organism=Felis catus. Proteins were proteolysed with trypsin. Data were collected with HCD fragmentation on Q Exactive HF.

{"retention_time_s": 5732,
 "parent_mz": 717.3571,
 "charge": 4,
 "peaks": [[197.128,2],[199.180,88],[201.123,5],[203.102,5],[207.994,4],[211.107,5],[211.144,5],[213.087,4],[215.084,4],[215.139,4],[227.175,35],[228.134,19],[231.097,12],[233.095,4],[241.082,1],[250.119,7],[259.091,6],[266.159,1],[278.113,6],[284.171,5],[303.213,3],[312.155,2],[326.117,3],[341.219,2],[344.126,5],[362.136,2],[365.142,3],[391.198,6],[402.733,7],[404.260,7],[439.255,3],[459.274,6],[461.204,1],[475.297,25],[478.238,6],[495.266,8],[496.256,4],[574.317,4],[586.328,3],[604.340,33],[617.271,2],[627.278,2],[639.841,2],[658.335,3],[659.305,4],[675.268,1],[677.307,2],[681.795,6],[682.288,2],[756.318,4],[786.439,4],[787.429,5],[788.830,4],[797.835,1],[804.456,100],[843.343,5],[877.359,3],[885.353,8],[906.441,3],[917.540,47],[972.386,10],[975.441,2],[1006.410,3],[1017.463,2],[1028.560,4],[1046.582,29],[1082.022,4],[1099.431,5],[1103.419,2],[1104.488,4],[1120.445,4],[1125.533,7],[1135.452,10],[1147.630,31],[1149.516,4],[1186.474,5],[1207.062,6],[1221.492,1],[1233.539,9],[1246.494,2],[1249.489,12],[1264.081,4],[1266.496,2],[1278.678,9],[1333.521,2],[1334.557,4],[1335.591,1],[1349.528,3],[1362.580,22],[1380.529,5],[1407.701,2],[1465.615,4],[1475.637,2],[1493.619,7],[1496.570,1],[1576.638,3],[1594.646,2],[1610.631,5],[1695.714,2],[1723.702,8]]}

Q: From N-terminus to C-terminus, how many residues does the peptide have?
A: It has 24 residues.

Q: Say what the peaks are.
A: y2 303.213; y3 404.260; y4 475.297; y5 604.340; y7 804.456; y7^2 402.733; y8 917.540; y8^2 459.274; y9 1046.582; y10 1147.630; y10^2 574.317; y11 1278.678; y11^2 639.841; y12 1407.701; y18^2 1082.022; y19^2 1125.533; y20^2 1207.062; y21^2 1264.081; b2 227.175; b16^2 975.441; y5-18 586.328; y7-18 786.439; y7-17 787.429; a2 199.180; internal IS 201.123; internal TE-28 203.102; internal TE-18 213.087; internal MT-18 215.084; internal LN 228.134; internal TE 231.097; internal MT 233.095; internal EE-18 241.082; internal NY-28 250.119; internal EE 259.091; internal NY 278.113; internal ILN 341.219; internal EMT-18 344.126; internal EMT 362.136; internal NYS 365.142; internal LNY 391.198; internal PRDEEE 756.318

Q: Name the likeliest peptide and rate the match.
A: {"LILNYSPRDEEEEMTEISLEATKR": 0.99}

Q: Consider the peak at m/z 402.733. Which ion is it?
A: Assignment for m/z 402.733: y7^2, i.e. the last 7 residues (SLEATKR), charge 2+.